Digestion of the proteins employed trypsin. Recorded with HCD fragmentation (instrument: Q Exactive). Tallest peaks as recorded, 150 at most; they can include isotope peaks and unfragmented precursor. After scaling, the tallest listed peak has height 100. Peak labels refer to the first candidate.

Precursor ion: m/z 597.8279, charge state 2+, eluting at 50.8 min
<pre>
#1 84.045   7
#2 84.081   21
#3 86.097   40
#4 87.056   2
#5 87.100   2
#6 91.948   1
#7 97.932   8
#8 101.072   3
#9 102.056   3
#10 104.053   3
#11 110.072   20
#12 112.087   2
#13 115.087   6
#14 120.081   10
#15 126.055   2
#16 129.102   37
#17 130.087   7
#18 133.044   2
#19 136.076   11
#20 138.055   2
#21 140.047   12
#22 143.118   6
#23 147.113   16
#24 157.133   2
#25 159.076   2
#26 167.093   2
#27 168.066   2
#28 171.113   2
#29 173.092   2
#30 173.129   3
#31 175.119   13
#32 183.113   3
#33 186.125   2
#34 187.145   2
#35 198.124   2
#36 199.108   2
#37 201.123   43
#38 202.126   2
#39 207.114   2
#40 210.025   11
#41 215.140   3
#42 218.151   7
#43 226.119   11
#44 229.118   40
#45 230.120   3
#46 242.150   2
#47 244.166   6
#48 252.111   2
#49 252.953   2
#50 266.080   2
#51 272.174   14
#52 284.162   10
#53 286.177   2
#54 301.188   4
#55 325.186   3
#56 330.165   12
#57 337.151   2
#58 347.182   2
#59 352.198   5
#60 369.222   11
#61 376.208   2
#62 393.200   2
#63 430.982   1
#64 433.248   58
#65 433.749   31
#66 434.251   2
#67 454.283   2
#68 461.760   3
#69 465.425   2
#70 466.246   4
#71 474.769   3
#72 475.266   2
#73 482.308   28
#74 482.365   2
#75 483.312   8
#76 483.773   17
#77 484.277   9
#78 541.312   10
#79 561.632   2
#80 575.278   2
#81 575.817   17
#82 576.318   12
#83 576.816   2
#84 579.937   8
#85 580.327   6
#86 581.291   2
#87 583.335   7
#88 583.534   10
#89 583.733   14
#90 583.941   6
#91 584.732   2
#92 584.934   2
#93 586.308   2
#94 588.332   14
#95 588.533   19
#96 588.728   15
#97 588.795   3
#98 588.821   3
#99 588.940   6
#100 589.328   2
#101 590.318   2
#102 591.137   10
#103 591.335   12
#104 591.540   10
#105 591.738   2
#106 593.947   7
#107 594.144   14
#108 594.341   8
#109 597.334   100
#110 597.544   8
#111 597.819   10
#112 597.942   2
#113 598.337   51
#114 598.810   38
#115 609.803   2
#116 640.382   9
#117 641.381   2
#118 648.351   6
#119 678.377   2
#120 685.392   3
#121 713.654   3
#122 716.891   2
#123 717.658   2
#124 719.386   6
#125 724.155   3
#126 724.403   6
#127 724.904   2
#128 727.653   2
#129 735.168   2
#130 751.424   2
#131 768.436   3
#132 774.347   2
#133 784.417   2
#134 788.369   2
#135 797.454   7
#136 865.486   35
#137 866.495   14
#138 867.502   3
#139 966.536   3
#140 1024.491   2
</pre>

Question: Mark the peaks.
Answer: 147.113 [y1] | 218.151 [y2] | 454.283 [y4] | 541.312 [y5] | 640.382 [y6] | 768.436 [y7] | 865.486 [y8] | 433.248 [y8^2+] | 966.536 [y9] | 483.773 [y9^2+] | 229.118 [b2] | 330.165 [b3] | 129.102 [y1-H2O] | 130.087 [y1-NH3] | 376.208 [y7-NH3^2+] | 474.769 [y9-H2O^2+] | 201.123 [a2] | 588.821 [p-H2O^2+] | 325.186 [internal PQV] | 648.351 [internal PQVSHV] | 84.045 [immonium Q-NH3] | 84.081 [immonium K-NH3] | 86.097 [immonium L/I] | 101.072 [immonium Q] | 110.072 [immonium H] | 87.100 [immonium L/I isotope] | 202.126 [a2 isotope] | 230.120 [b2 isotope] | 433.749 [y8^2+ isotope] | 434.251 [y8^2+ 2nd isotope] | 475.266 [y9-H2O^2+ isotope] | 484.277 [y9^2+ isotope] | 589.328 [p-H2O^2+ isotope] | 641.381 [y6 isotope] | 866.495 [y8 isotope] | 867.502 [y8 2nd isotope]

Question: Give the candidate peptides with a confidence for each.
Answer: DLTPQVSHVAK
Reliability: near certain, 99%
Also possible: none close

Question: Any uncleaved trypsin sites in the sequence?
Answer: Zero.

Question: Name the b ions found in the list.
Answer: b2 and b3.